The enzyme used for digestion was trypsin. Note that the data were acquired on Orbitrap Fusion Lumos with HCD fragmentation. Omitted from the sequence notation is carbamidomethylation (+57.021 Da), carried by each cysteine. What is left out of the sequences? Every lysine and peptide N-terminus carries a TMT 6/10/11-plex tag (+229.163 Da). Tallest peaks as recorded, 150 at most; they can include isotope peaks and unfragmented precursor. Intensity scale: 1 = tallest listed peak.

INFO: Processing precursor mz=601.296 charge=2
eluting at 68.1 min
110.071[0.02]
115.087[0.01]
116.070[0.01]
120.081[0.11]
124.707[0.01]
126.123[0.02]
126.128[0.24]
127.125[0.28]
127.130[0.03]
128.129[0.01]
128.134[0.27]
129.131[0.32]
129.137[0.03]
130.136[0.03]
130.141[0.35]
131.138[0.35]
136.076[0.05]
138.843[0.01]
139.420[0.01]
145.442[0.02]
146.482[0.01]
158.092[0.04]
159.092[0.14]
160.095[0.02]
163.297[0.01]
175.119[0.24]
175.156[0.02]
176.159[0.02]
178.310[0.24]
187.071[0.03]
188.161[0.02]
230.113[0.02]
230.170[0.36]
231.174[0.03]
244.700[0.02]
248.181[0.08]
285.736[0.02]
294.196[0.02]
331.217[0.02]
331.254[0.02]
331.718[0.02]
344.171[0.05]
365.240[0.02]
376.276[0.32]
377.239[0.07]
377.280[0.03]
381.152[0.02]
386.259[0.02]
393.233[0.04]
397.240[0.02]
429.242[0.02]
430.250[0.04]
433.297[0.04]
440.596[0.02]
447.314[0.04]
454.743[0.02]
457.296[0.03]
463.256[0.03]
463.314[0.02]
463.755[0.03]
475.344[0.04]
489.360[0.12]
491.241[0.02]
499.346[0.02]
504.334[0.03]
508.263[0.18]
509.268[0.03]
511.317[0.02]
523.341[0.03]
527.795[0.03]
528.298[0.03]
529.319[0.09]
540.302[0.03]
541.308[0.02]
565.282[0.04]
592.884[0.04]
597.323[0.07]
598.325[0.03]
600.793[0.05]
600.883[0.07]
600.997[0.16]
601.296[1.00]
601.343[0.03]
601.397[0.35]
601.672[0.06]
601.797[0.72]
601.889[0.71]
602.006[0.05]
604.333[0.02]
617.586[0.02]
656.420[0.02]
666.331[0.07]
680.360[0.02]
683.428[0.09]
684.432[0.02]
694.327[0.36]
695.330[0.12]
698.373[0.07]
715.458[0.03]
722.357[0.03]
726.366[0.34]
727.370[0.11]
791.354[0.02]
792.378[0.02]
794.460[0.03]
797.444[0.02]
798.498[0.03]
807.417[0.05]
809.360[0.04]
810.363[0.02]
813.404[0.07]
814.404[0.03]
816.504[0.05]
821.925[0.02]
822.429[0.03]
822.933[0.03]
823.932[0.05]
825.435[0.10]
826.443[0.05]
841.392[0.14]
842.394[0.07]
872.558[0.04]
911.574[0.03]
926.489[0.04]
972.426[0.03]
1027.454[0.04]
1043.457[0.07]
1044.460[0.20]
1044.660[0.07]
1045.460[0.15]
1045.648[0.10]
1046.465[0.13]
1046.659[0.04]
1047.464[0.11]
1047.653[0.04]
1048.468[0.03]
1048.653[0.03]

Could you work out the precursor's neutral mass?
The value is 1200.577 Da, the product of (m/z − 1.00728) and 2.

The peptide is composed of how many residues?
7 residues in total.

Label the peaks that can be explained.
120.08 [immonium F], 126.12 [tag reporter], 126.13 [tag reporter], 127.13 [tag reporter], 127.13 [tag reporter], 128.13 [tag reporter], 128.13 [tag reporter], 129.13 [tag reporter], 129.14 [tag reporter], 130.14 [tag reporter], 130.14 [tag reporter], 131.14 [tag reporter], 136.08 [immonium Y], 158.09 [y1-NH3], 159.09 [immonium W], 160.10 [immonium W M+1], 175.12 [y1], 230.17 [whole tag], 231.17 [whole tag M+1], 344.17 [y2-NH3], 365.24 [a1], 393.23 [b1], 491.24 [y3-NH3], 508.26 [b2], 509.27 [b2 M+1], 565.28 [b3], 601.30 [precursor++], 666.33 [a4], 694.33 [b4], 695.33 [b4 M+1], 791.35 [y6-H2O], 809.36 [y6], 810.36 [y6 M+1], 841.39 [b5], 842.39 [b5 M+1]

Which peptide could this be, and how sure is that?
YDGEFWR (99%)

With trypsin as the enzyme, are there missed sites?
No, none.

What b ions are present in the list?
b1, b2, b3, b4 and b5.